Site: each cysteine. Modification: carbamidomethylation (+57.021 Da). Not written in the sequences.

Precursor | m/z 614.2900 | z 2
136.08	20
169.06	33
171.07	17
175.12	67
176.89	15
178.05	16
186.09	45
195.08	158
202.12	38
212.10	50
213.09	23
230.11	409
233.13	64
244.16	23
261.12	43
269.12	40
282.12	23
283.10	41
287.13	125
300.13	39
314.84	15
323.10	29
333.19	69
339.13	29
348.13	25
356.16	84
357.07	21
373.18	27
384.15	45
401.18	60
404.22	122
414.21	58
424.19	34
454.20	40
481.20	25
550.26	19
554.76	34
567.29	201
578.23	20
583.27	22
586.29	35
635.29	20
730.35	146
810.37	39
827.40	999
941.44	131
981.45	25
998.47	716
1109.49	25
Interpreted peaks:
* 136.08 = imm Y
* 175.12 = y1
* 186.09 = internal QG
* 202.12 = a2
* 212.10 = b2-H2O
* 213.09 = b2-NH3
* 230.11 = b2
* 233.13 = internal PY-CO
* 261.12 = internal PY
* 269.12 = b3-H2O
* 287.13 = b3
* 333.19 = y3
* 373.18 = a4
* 384.15 = b4-NH3
* 401.18 = b4
* 404.22 = y4
* 414.21 = y7^2
* 424.19 = internal PYY
* 481.20 = b5-NH3
* 550.26 = y5-NH3
* 554.76 = y10-H2O^2
* 567.29 = y5
* 730.35 = y6
* 810.37 = y7-NH3
* 827.40 = y7
* 941.44 = y8
* 981.45 = y9-NH3
* 998.47 = y9
* 1109.49 = y10-NH3
Best hit: TQGNPYYASAR
How sure: confident
Modified residues: none; Theoretical neutral mass: 1226.5680 Da; Explained intensity: 84%; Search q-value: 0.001; Source protein: Propionyl CoA carboxylase beta subunit (lpg1827, Q5ZUH1); Protein positions: 487-497; Specificity: one end was not made by the enzyme

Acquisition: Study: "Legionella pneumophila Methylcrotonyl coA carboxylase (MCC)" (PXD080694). The study's record names Legionella pneumophila subsp. pneumophila and Legionella pneumophila subsp. pneumophila str. Philadelphia 1. The sample: strain: Philadelphia 1 (ATCC 33152); extract: StrepXT affinity purification, SDS-PAGE gel band. The protein sample was treated with trypsin for digestion. Tandem mass spectra were obtained on Orbitrap Exploris 240.